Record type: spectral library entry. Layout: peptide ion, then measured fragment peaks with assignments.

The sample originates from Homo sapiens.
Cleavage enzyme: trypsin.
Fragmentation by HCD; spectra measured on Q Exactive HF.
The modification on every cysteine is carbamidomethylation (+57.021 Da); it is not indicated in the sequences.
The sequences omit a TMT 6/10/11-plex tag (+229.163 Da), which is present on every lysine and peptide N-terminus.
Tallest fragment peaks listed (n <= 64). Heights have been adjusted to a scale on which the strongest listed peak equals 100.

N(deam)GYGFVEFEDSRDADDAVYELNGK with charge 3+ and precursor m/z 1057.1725
pk 120.081 16 [imm. F]
pk 136.076 17 [imm. Y]
pk 138.055 8
pk 155.082 3
pk 167.081 4
pk 168.065 5
pk 173.150 5
pk 175.119 9
pk 176.160 7
pk 176.166 4
pk 186.153 5
pk 188.160 7
pk 193.097 4
pk 227.103 3
pk 227.114 6
pk 230.170 75 [whole tag]
pk 230.177 9
pk 248.181 30
pk 273.212 27
pk 293.113 4 [internal YE]
pk 304.367 8
pk 331.209 6
pk 345.197 100 [b1]
pk 376.276 21 [y1]
pk 378.166 5
pk 392.147 4 [internal FED]
pk 402.219 4 [b2]
pk 433.297 46 [y2]
pk 454.647 3
pk 530.314 3 [y3-NH3]
pk 537.289 7 [a3]
pk 543.199 3
pk 545.231 10
pk 547.339 14 [y3]
pk 548.323 7
pk 565.282 5 [b3]
pk 622.302 7 [b4]
pk 660.259 14
pk 660.424 9 [y4]
pk 661.406 4
pk 688.334 4
pk 696.929 3
pk 741.376 11 [a5]
pk 769.373 18 [b5]
pk 789.467 7 [y5]
pk 802.363 3
pk 808.398 3
pk 868.442 12 [b6]
pk 891.446 11 [y14^2+]
pk 917.388 4
pk 921.348 3
pk 944.498 6
pk 952.529 15 [y6]
pk 966.930 4 [b15^2+]
pk 997.484 18 [b7]
pk 1024.442 10 [b16^2+]
pk 1122.635 9 [y8]
pk 1177.528 4
pk 1388.621 9 [b10]
pk 1413.658 5
pk 1423.733 4 [y11]
pk 1588.655 9
pk 1611.745 3
pk 1703.687 4
Est. probability: 99%

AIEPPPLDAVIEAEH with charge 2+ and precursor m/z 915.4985
pk 110.072 77 [imm. H]
pk 120.081 24
pk 136.073 5
pk 136.076 70
pk 156.077 100 [y1]
pk 167.082 11
pk 175.119 18
pk 176.166 9
pk 183.149 9
pk 185.127 6
pk 185.165 6
pk 188.166 7
pk 195.113 6 [internal PP]
pk 199.071 6
pk 201.087 7 [internal EA]
pk 213.087 7
pk 227.103 10 [internal EP]
pk 229.093 10
pk 230.170 58 [whole tag]
pk 230.177 33
pk 243.134 7 [internal IE]
pk 249.098 16
pk 267.109 28 [y2-H2O]
pk 273.212 13 [a1]
pk 273.219 7
pk 293.113 6
pk 301.206 30 [b1]
pk 301.214 14
pk 304.365 8
pk 311.692 6
pk 320.697 24
pk 326.171 12 [internal PLD]
pk 328.150 7
pk 356.156 14 [y3]
pk 369.224 15
pk 376.275 20
pk 384.296 19
pk 386.298 10 [a2]
pk 397.208 9 [internal PLDA]
pk 405.249 7 [internal PPPL]
pk 414.291 25 [b2]
pk 423.224 32 [internal PPLD]
pk 467.188 7 [y4-H2O]
pk 474.271 7
pk 475.344 8
pk 494.261 14 [internal PPLDA]
pk 515.341 10 [a3]
pk 520.276 43 [internal PPPLD]
pk 531.805 7
pk 543.336 81 [b3]
pk 586.339 6
pk 591.313 9 [internal PPPLDA]
pk 593.329 6 [internal PPLDAV]
pk 640.388 40 [b4]
pk 662.388 9
pk 673.371 7
pk 690.382 16
pk 700.382 12
pk 832.393 5
pk 847.451 10
pk 1062.605 13 [b8]
pk 1133.646 8 [b9]
pk 1139.557 6
pk 1140.560 8
Est. probability: 99%

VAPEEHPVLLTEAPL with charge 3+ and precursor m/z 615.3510
pk 110.072 54 [imm. H]
pk 120.081 13
pk 136.076 7
pk 141.102 3 [internal AP-CO]
pk 157.097 2
pk 169.097 3 [internal AP]
pk 169.134 26 [internal PV-CO]
pk 173.056 3
pk 175.119 3
pk 183.149 5
pk 186.112 3
pk 197.128 23 [internal PV]
pk 214.107 3
pk 219.134 2
pk 229.155 100 [y2]
pk 230.170 18 [whole tag]
pk 230.177 6
pk 235.119 5 [internal HP]
pk 249.098 3 [internal EH-H2O]
pk 267.109 4 [internal EH]
pk 270.145 4
pk 272.124 3
pk 301.243 3 [a1]
pk 301.679 2
pk 310.212 12 [internal PVL]
pk 316.177 3
pk 316.187 6
pk 329.238 12 [b1]
pk 330.093 3
pk 372.281 2 [a2]
pk 376.276 14
pk 384.296 5
pk 400.275 18 [b2]
pk 423.737 4
pk 432.742 14
pk 437.734 5 [b6-H2O^2+]
pk 446.238 3
pk 446.740 79 [b6^2+]
pk 473.188 3
pk 473.328 4
pk 489.360 8
pk 493.204 3 [internal PEEH]
pk 495.267 18 [b7^2+]
pk 530.803 36
pk 544.801 37 [b8^2+]
pk 558.309 4
pk 564.242 2
pk 586.432 3
pk 587.345 4
pk 588.428 4
pk 598.376 5 [a4]
pk 601.342 18 [b9^2+]
pk 626.371 19 [b4]
pk 659.464 4
pk 689.439 3
pk 699.403 9 [b11-H2O^2+]
pk 727.419 12 [a5]
pk 754.410 4
pk 755.414 65 [b5]
pk 784.402 3
pk 802.414 3
pk 864.478 12 [a6]
pk 892.473 34 [b6]
pk 1053.567 3
Est. probability: 99%

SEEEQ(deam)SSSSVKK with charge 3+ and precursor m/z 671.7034
pk 110.072 13
pk 136.076 11
pk 159.133 4
pk 173.150 10
pk 175.119 14
pk 175.156 5
pk 176.160 10
pk 186.153 6
pk 188.160 10
pk 209.379 9
pk 230.170 100 [whole tag]
pk 230.176 9
pk 273.212 4
pk 289.207 5 [a1]
pk 317.202 10 [b1]
pk 331.217 4
pk 359.212 10
pk 367.270 4 [y2^2+]
pk 376.276 35 [y1]
pk 418.249 5 [a2]
pk 446.245 13 [b2]
pk 519.792 10
pk 546.310 7
pk 547.292 6 [a3]
pk 553.293 9
pk 575.288 13 [b3]
pk 576.409 4
pk 590.869 8 [y7^2+]
pk 607.325 9
pk 615.331 4
pk 618.315 13
pk 633.342 8
pk 638.381 4
pk 665.699 8 [precursor-H2O^3+]
pk 666.378 7
pk 675.387 15
pk 682.325 7
pk 702.366 5
pk 704.329 14 [b4]
pk 719.912 5 [y9^2+]
pk 720.375 9
pk 733.534 7 [y2]
pk 784.432 7 [y10^2+]
pk 789.395 4
pk 794.435 9
pk 807.406 8
pk 828.421 7
pk 833.372 14 [b5]
pk 892.469 6
pk 919.479 9
pk 920.404 6 [b6]
pk 927.988 28
pk 928.488 49
pk 989.424 4 [b7-H2O]
pk 1007.439 5 [b7]
pk 1023.606 4
pk 1093.697 5 [y6]
pk 1180.729 6 [y7]
pk 1181.500 4 [b9]
pk 1184.579 6
pk 1680.827 4
pk 1696.844 10
pk 1698.840 12
pk 1704.859 5
Est. probability: 99%